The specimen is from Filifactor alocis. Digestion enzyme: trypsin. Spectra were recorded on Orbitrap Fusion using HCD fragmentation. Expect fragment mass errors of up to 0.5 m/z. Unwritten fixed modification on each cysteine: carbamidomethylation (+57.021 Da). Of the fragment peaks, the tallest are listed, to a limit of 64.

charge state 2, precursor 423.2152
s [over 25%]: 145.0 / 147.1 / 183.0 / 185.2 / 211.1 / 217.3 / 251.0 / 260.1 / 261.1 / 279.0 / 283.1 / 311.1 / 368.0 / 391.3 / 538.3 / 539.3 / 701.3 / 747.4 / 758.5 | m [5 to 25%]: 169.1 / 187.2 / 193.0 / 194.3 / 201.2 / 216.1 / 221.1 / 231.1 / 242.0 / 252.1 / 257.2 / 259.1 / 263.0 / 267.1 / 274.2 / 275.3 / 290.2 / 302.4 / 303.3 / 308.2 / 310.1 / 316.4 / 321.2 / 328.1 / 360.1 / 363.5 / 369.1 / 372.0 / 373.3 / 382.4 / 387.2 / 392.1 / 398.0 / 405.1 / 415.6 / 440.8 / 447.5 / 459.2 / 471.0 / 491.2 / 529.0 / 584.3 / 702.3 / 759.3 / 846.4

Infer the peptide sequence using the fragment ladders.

Neutral mass 844.416 Da (precursor m/z 423.2152, 2+).

y ions, from the C-terminus, starting at water plus a proton (19.018):
y1 147.1: +128.1 = K/Q
y2 260.1: +113.0 = L/I
y3 391.3: +131.2 = M
y4 538.3: +147.0 = F
y5 701.3: +163.0 = Y
y6 758.5: +57.2 = G
How far from the last y ion to MH+? 86.9 = S

b-ion series, N-terminus onward, starting at 1.007 (a proton):
b2 145.0: +144.0 = a gap that could be G + S
b3 308.2: +163.2 = Y

SGYFMLK, calculated mass 844.415 Da, is the peptide that was matched. The mass differences alone cannot distinguish L from I or K from Q.

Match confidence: 0.99
Peaks accounted for:
y4 538.3
y2 260.1
y1 147.1
y5 701.3
y3 391.3
y6 758.5
b2 145.0
y4 M+1 539.3
b3 308.2
y5 M+1 702.3
y3 M+1 392.1
y6 M+1 759.3